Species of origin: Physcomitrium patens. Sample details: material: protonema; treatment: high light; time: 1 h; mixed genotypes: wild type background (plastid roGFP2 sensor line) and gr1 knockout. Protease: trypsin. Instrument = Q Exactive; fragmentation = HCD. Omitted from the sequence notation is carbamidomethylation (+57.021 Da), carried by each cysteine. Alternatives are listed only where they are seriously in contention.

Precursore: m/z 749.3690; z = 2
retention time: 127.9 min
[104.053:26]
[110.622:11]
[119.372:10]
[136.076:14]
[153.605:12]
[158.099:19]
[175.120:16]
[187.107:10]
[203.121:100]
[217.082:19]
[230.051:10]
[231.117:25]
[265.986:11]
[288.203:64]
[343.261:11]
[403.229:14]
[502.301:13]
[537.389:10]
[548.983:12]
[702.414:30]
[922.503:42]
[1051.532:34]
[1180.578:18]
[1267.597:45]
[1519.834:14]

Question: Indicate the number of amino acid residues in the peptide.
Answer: The peptide has 13 residues.

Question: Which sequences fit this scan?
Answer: MVSEEGYTVVDIR, probability 0.99

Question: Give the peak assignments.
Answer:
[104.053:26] [Imm-M]
[110.622:11] [?]
[119.372:10] [?]
[136.076:14] [Imm-Y]
[153.605:12] [?]
[158.099:19] [?]
[175.120:16] [y1]
[187.107:10] [VS internal]
[203.121:100] [a2]
[217.082:19] [SE internal]
[230.051:10] [?]
[231.117:25] [b2]
[265.986:11] [?]
[288.203:64] [y2]
[343.261:11] [?]
[403.229:14] [y3]
[502.301:13] [y4]
[537.389:10] [?]
[548.983:12] [?]
[702.414:30] [y6]
[922.503:42] [y8]
[1051.532:34] [y9]
[1180.578:18] [y10]
[1267.597:45] [y11]
[1519.834:14] [?]